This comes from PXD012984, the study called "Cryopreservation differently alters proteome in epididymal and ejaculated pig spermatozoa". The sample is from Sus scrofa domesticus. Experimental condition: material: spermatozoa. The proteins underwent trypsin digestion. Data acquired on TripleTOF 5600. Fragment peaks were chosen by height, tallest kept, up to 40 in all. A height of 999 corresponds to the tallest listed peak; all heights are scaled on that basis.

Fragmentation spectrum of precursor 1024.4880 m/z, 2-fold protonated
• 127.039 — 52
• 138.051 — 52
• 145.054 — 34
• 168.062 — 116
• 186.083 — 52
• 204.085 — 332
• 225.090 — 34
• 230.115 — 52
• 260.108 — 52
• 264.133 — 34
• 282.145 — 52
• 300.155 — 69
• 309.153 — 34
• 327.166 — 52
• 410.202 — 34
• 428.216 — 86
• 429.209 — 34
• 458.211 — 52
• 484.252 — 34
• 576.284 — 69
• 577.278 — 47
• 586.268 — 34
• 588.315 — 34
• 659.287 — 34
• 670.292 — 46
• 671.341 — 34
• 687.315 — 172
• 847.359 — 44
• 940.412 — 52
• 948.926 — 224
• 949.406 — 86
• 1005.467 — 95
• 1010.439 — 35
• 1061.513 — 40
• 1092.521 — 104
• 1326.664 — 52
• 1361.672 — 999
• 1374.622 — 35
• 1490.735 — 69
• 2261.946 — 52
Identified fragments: 588.32 y5 | 1092.52 y10 | 1361.67 y13 +PTA | 300.16 b3 +TPT | 428.22 b4 +Q | 687.32 b6 +MQ | 484.25 y4-NH3 | 671.34 y6-H2O | 282.15 b3-H2O | 410.20 b4-H2O | 670.29 b6-NH3 | 230.12 int. TQ | 260.11 int. QM | 327.17 int. PTQ | 458.21 int. PTQM | 586.27 int. PTQMQ
Match: TPTQMQPTASTTNTSPQTR
Match probability: 90%
Calculated mass: 2046.9640 Da | Precursor mass error: -1.3 ppm | Explained intensity: 53% | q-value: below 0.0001 | Precursor neutral mass: 2046.961 Da | Order not fixed by the main ion series: T1-T3, M5-Q6, P7-A9, S10-T14, S15-R19